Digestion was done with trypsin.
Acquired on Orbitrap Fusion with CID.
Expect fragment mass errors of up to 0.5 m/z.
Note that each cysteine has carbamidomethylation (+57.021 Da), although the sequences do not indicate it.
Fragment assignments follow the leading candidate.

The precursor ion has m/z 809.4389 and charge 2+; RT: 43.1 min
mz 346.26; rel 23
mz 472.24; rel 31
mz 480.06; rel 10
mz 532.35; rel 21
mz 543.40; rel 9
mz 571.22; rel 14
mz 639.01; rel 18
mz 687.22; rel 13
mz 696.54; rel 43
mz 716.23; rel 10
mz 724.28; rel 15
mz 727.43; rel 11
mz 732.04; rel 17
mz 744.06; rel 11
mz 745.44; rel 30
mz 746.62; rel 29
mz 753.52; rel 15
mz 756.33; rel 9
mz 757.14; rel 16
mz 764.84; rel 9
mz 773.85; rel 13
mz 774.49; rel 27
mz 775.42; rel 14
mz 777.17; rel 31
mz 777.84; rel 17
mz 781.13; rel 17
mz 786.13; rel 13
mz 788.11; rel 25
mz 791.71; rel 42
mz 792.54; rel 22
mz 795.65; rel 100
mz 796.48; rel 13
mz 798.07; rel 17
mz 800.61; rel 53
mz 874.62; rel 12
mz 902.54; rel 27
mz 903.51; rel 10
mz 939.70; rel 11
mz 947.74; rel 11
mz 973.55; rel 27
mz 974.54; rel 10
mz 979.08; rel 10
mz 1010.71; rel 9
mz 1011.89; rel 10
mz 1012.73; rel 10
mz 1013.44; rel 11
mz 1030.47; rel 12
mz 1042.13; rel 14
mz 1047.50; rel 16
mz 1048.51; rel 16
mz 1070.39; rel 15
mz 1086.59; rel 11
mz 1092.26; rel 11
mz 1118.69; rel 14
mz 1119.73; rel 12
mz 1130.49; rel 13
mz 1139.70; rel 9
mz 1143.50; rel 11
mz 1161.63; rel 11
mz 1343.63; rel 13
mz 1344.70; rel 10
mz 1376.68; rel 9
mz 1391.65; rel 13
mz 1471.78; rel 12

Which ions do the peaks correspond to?
346.26 y3; 532.35 y5; 774.49 y7; 902.54 y8; 1161.63 y10; 639.01 y11++; 1391.65 y12; 696.54 y12++; 716.23 b6; 973.55 b8; 1086.59 b9; 1343.63 b12; 1471.78 b13; 800.61 prec-H2O++; 775.42 y7 isotope; 903.51 y8 isotope; 974.54 b8 isotope; 1344.70 b12 isotope

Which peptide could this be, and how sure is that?
LLDDMQKELGEAKK
Reliability: almost certain

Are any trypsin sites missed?
The sequence shows 2: after K7 and K13.